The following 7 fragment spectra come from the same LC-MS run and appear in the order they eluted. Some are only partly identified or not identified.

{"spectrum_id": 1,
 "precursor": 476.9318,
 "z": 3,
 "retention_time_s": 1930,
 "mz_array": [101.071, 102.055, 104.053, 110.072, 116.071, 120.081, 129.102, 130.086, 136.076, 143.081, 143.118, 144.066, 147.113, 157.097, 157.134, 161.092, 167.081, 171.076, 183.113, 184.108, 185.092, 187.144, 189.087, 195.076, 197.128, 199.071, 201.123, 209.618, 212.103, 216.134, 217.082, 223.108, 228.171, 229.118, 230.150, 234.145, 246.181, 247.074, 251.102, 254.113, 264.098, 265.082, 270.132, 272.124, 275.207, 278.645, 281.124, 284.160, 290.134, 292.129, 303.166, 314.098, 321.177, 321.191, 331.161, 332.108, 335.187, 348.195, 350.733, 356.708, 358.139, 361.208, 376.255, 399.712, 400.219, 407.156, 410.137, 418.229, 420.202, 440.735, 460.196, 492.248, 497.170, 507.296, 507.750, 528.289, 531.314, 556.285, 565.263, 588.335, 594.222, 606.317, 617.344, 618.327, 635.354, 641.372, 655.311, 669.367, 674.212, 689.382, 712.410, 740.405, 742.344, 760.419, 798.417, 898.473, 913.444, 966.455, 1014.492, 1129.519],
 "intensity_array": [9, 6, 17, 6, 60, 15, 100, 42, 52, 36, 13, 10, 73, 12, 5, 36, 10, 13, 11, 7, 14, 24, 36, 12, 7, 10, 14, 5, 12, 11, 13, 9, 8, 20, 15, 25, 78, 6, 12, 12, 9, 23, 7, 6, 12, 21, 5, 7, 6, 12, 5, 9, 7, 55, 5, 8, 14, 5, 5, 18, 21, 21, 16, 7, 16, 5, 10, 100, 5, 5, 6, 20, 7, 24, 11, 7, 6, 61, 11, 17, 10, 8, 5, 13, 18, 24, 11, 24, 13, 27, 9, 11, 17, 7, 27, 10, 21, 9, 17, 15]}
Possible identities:
1) PSRTNLATGLPSSK (confidence 0.99)
Share of listed intensity explained: 40%
Protein match: Transmembrane protein 230 (Tmem230, Q8CIB6)
Fragment matches: [(147.113, "y1"), (234.145, "y2"), (321.177, "y3"), (161.092, "y3 2+"), (418.229, "y4"), (209.618, "y4 2+"), (531.314, "y5"), (588.335, "y6"), (689.382, "y7"), (760.419, "y8"), (185.092, "b2"), (556.285, "b5"), (278.645, "b5 2+"), (669.367, "b6"), (335.187, "b6 2+"), (740.405, "b7"), (898.473, "b9"), (129.102, "y1-H2O"), (130.086, "y1-NH3"), (216.134, "y2-H2O"), (303.166, "y3-H2O"), (400.219, "y4-H2O"), (167.081, "b2-H2O"), (270.132, "b5-NH3 2+"), (440.735, "b9-H2O 2+"), (157.097, "a2"), (528.289, "a5"), (641.372, "a6"), (712.410, "a7"), (254.113, "PSS-H2O internal"), (272.124, "PSS internal")]

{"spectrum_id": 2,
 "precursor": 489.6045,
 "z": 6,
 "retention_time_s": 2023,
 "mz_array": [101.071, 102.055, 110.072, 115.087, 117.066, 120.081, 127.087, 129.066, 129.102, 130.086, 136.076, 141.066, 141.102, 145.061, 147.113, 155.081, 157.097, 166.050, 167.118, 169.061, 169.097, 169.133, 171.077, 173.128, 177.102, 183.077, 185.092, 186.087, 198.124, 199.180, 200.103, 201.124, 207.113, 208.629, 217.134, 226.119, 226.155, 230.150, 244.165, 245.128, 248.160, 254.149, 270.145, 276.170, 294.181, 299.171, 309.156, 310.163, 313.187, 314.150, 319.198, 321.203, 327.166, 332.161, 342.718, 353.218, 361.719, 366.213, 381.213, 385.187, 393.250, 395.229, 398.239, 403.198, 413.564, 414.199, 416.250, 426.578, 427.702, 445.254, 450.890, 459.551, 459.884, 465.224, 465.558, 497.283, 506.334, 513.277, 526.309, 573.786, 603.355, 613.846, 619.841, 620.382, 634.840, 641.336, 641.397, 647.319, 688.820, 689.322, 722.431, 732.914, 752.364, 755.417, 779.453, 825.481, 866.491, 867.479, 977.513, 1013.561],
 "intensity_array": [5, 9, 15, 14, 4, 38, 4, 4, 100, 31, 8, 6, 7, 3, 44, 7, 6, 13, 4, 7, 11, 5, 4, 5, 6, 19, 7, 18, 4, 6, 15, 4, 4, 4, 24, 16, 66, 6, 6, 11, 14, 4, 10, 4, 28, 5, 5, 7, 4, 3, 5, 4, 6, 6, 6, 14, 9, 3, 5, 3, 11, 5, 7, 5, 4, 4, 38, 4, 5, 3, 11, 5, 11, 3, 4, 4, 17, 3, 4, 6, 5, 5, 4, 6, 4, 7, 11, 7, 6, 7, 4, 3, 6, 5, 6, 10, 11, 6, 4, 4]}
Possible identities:
1) AQSGPVRSGPKPFSAPKPQTSPSPKPATK selected as M+2 (confidence 0.90)
Share of listed intensity explained: 42%
Protein match: Adenylyl cyclase-associated protein 1 (Cap1, P40124)
Fragment matches: [(147.113, "y1"), (248.160, "y2"), (319.198, "y3"), (416.250, "y4"), (208.629, "y4 2+"), (641.397, "y6"), (321.203, "y6 2+"), (825.481, "y8"), (1013.561, "y10"), (381.213, "y11 3+"), (619.841, "y12 2+"), (413.564, "y12 3+"), (200.103, "b2"), (129.102, "y1-H2O"), (130.086, "y1-NH3"), (230.150, "y2-H2O"), (398.239, "y4-H2O"), (183.077, "b2-NH3"), (254.149, "GPV internal"), (270.145, "PAT internal"), (309.156, "PQT-H2O internal"), (313.187, "SPK internal"), (314.150, "PFS-H2O internal"), (327.166, "PQT internal"), (332.161, "PFS internal"), (403.198, "PFSA internal"), (414.199, "PQTS internal"), (497.283, "PVRSG internal"), (101.071, "Q immonium"), (120.081, "F immonium")]

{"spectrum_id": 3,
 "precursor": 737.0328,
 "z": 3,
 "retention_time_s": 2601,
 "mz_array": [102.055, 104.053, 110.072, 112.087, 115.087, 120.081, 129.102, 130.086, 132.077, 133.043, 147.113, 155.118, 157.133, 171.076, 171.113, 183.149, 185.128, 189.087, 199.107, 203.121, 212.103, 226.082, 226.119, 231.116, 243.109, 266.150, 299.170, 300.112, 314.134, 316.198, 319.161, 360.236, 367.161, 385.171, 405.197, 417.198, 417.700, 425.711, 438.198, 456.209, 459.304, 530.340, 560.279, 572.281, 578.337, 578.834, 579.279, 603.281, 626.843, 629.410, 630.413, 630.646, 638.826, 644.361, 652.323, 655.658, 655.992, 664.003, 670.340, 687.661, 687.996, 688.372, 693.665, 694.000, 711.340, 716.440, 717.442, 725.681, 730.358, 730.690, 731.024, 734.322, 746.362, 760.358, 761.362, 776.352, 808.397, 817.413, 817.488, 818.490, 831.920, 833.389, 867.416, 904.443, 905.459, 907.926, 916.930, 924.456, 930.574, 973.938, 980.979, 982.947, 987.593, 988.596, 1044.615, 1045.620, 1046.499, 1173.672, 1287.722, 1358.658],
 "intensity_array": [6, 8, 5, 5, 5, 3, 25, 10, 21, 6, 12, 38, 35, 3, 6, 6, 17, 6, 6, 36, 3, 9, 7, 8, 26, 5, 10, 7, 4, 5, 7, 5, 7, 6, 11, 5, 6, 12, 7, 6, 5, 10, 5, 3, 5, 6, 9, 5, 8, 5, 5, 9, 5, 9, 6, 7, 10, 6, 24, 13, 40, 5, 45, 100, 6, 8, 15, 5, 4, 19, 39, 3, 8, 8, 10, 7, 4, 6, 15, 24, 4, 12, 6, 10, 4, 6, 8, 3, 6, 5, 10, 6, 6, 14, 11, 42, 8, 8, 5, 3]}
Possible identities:
1) VMC[+57.0215]RFRPLNESEVNRGDK selected as M+2 (confidence 0.90)
Share of listed intensity explained: 24%
Protein match: Kinesin-1 heavy chain (Kif5b, Q61768)
Fragment matches: [(147.113, "y1"), (319.161, "y3"), (688.372, "y6"), (817.413, "y7"), (904.443, "y8"), (231.116, "b2"), (425.711, "b6 2+"), (652.323, "b10 2+"), (760.358, "b12 2+"), (129.102, "y1-H2O"), (130.086, "y1-NH3"), (572.281, "y5-NH3"), (833.389, "b6-NH3"), (417.198, "b6-NH3 2+"), (203.121, "a2"), (730.358, "parent-H2O 3+"), (730.690, "parent-NH3 3+"), (102.055, "E immonium"), (104.053, "M immonium"), (112.087, "R-NH3 immonium"), (120.081, "F immonium"), (133.043, "C(cam) immonium"), (417.700, "b6-NH3 2+ M+1"), (731.024, "parent-NH3 3+ M+1")]

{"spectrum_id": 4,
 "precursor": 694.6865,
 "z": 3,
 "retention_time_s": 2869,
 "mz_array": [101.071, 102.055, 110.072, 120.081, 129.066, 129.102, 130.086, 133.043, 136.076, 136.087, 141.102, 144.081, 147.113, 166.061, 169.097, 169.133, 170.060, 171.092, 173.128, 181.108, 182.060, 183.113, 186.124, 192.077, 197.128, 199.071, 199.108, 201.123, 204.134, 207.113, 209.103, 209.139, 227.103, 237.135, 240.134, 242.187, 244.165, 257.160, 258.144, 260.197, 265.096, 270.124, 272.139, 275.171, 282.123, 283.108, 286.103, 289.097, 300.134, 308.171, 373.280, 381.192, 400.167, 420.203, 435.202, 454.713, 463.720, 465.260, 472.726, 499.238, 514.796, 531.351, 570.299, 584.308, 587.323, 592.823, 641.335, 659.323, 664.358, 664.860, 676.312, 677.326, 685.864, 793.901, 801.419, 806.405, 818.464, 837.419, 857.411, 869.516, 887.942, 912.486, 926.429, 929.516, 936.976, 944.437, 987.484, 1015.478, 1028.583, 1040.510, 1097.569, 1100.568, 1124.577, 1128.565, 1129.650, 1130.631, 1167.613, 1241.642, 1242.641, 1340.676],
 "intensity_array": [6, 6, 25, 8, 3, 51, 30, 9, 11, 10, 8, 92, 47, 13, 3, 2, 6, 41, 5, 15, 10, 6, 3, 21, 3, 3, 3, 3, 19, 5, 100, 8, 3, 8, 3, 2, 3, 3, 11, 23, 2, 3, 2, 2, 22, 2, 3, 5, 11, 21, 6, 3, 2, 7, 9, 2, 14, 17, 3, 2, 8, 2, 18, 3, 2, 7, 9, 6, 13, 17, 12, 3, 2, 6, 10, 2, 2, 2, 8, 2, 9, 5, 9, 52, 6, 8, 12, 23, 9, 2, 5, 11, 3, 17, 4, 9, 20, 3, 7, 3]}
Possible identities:
1) AHVTSPEADRQVLLEC[+57.0215]QK selected as M+1 (confidence 0.80)
Fragment matches: [(147.113, "y1"), (275.171, "y2"), (435.202, "y3"), (677.326, "y5"), (587.323, "y9 2+"), (936.976, "y16 2+"), (209.103, "b2"), (308.171, "b3"), (454.713, "b9 2+"), (129.102, "y1-H2O"), (130.086, "y1-NH3"), (257.160, "y2-H2O"), (258.144, "y2-NH3"), (659.323, "y5-H2O"), (181.108, "a2"), (101.071, "Q immonium"), (102.055, "E immonium"), (110.072, "H immonium"), (133.043, "C(cam) immonium")]

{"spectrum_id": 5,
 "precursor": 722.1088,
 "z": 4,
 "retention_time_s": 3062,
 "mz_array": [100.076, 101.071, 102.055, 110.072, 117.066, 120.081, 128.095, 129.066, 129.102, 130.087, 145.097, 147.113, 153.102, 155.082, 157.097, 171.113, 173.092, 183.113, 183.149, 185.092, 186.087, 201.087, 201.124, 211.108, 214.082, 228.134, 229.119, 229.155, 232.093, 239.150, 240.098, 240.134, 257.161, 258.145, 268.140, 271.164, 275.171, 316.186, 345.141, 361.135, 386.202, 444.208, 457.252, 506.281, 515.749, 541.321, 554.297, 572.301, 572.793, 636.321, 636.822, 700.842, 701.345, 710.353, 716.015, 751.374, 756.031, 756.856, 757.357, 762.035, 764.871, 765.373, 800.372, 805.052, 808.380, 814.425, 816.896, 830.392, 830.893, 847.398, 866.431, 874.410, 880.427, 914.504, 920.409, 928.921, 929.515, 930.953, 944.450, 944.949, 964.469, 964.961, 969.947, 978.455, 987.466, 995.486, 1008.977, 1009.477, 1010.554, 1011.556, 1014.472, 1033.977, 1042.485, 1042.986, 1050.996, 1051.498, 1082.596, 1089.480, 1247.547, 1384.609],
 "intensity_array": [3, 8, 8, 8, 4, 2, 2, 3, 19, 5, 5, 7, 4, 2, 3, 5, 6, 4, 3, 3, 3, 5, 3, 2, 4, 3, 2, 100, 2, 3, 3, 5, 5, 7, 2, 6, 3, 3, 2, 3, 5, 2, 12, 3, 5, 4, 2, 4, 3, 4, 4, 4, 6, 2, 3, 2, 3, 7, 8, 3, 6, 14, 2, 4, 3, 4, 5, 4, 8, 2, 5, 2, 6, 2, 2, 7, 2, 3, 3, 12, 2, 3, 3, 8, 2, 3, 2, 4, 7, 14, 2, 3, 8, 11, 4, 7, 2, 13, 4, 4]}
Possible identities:
1) ATQRPPYC[+57.0215]DGTHKSEQVQKAEVGSPL selected as M+2 (confidence 0.99)
Share of listed intensity explained: 47%
Protein match: CDGSH iron-sulfur domain-containing protein 3, mitochondrial (Cisd3, B1AR13)
Fragment matches: [(229.155, "y2"), (316.186, "y3"), (173.092, "b2"), (457.252, "b4"), (814.425, "b7"), (1089.480, "b9"), (1247.547, "b11"), (1384.609, "b12"), (756.856, "b13 2+"), (800.372, "b14 2+"), (928.921, "b16 2+"), (978.455, "b17 2+"), (1042.485, "b18 2+"), (1010.554, "y10-NH3"), (155.082, "b2-H2O"), (920.409, "b16-NH3 2+"), (969.947, "b17-NH3 2+"), (1033.977, "b18-NH3 2+"), (145.097, "a2"), (345.141, "SEQ internal"), (444.208, "SEQV internal"), (101.071, "Q immonium"), (102.055, "E immonium"), (110.072, "H immonium"), (757.357, "b13 2+ M+1"), (1011.556, "y10-NH3 M+1"), (1042.986, "b18 2+ M+1")]

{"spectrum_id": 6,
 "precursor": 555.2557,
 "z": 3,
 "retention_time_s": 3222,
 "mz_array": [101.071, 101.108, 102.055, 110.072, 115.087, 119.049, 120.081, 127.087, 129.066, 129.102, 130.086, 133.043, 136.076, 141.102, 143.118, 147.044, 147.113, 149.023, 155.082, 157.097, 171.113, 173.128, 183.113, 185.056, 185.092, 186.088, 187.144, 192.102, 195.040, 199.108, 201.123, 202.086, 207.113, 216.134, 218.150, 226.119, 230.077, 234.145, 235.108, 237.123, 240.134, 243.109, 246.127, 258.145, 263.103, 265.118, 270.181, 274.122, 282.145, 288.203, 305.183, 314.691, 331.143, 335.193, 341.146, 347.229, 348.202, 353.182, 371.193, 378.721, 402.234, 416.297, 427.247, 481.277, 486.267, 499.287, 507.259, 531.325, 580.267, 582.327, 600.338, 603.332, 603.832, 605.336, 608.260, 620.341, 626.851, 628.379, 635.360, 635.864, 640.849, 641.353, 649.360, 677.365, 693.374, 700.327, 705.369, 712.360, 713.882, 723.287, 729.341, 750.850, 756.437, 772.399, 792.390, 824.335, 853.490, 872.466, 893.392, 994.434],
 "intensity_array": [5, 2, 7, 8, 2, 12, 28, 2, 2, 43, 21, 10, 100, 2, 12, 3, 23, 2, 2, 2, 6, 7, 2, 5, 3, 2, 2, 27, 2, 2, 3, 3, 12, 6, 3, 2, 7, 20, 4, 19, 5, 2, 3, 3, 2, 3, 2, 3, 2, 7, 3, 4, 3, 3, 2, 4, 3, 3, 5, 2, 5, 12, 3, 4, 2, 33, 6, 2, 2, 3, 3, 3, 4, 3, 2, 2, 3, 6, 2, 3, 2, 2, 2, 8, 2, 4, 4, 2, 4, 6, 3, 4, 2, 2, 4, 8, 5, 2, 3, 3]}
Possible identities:
1) YTYRC[+57.0215]QN[+0.9840]GLC[+57.0215]LSK (confidence 0.99)
Share of listed intensity explained: 44%
Protein match: Suppressor of tumorigenicity 14 protein homolog (St14, P56677)
Fragment matches: [(147.113, "y1"), (234.145, "y2"), (347.229, "y3"), (507.259, "y4"), (620.341, "y5"), (677.365, "y6"), (792.390, "y7"), (700.327, "y11 2+"), (750.850, "y12 2+"), (265.118, "b2"), (129.102, "y1-H2O"), (130.086, "y1-NH3"), (216.134, "y2-H2O"), (237.123, "a2"), (331.143, "GLC[+57.0215] internal"), (608.260, "YRC[+57.0215]Q internal"), (101.071, "Q immonium"), (101.108, "K immonium"), (133.043, "C(cam) immonium"), (136.076, "Y immonium")]

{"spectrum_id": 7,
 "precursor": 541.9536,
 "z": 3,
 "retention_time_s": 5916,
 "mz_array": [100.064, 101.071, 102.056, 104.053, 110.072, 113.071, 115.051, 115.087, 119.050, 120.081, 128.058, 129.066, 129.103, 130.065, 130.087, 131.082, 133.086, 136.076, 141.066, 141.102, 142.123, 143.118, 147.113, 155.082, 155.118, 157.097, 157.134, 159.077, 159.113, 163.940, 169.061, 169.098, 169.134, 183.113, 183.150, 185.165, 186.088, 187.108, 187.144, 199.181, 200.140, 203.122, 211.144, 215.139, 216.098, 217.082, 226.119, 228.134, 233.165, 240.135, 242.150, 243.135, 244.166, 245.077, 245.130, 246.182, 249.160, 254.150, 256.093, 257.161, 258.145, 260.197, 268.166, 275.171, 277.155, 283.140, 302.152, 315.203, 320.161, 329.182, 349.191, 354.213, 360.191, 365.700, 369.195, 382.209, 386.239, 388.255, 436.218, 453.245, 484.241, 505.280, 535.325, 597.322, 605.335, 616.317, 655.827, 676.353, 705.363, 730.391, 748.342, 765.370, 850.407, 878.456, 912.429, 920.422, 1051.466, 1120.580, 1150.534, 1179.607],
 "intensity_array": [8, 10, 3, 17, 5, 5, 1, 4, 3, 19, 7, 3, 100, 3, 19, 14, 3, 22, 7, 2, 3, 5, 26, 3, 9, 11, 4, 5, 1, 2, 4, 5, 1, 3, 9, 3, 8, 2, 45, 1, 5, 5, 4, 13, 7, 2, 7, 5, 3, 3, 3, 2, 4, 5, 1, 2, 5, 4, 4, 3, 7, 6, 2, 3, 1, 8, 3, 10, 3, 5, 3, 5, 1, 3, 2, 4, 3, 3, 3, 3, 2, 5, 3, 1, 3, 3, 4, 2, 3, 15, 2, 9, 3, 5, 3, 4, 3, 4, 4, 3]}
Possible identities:
1) GVYLTNIMPQGVAMK selected as M+2 (confidence 0.55)
2) TIVMGASFRNTGEIK (confidence 0.10)
The evidence is split between these peptides.
Fragment matches for the first candidate: [(147.113, "y1"), (349.191, "y3"), (505.280, "y5"), (730.391, "y7"), (365.700, "y7 2+"), (157.097, "b2"), (320.161, "b3"), (130.087, "y1-NH3"), (616.317, "y6-NH3"), (302.152, "b3-H2O"), (129.103, "a2"), (228.134, "GVA internal"), (283.140, "PQG internal"), (329.182, "LTN internal"), (382.209, "PQGV internal"), (453.245, "PQGVA internal"), (101.071, "Q immonium"), (104.053, "M immonium"), (136.076, "Y immonium")]

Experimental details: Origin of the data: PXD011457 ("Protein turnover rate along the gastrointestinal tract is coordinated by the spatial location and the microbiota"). Sample organism: Mus musculus. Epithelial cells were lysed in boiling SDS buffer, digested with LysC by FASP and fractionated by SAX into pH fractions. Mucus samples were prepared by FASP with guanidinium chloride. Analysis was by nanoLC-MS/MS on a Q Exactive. Conditions of this sample: fraction: SAX fraction pH 11. Fragmented using HCD.